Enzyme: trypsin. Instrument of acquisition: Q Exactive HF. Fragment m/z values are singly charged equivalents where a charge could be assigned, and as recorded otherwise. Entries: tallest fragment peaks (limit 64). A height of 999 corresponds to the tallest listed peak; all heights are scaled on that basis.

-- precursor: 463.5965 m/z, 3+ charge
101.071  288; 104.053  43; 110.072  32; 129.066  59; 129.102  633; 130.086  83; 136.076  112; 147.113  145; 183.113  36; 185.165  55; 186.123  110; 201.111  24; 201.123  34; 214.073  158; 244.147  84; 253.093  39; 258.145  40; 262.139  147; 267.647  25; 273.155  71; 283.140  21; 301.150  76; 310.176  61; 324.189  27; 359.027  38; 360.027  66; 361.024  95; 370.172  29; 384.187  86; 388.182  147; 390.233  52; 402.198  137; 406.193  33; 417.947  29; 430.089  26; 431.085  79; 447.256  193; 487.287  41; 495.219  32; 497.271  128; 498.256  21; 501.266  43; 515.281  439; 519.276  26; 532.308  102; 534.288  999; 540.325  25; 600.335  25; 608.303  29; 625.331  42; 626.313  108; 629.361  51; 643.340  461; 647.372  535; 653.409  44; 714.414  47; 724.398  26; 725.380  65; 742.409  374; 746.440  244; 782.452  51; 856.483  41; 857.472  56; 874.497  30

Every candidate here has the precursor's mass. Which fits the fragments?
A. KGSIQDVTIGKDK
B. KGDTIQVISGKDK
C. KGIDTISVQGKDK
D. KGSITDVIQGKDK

B fits best. The number of matched b and y ions is 6 for A, 17 for B, 8 for C and 8 for D.

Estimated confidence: confident, 99%
Marked peaks:
y1: 147.113
y2: 262.139
y3: 390.233
y4: 447.256
y5: 534.288
y5(2+): 267.647
y6: 647.372
y6(2+): 324.189
y7: 746.440
y8: 874.497
b2: 186.123
b3: 301.150
b4: 402.198
b5: 515.281
b5(2+): 258.145
b6: 643.340
b7: 742.409
y1-H2O: 129.102
y1-NH3: 130.086
y6-H2O: 629.361
y8-H2O: 856.483
y8-NH3: 857.472
b3-H2O: 283.140
b4-H2O: 384.187
b5-H2O: 497.271
b5-NH3: 498.256
b6-H2O: 625.331
b6-NH3: 626.313
b7-H2O: 724.398
b7-NH3: 725.380
a3: 273.155
a5: 487.287
a7: 714.414
int(IS-H2O): 183.113
int(IS): 201.123
int(SGKD): 388.182
imm Q: 101.071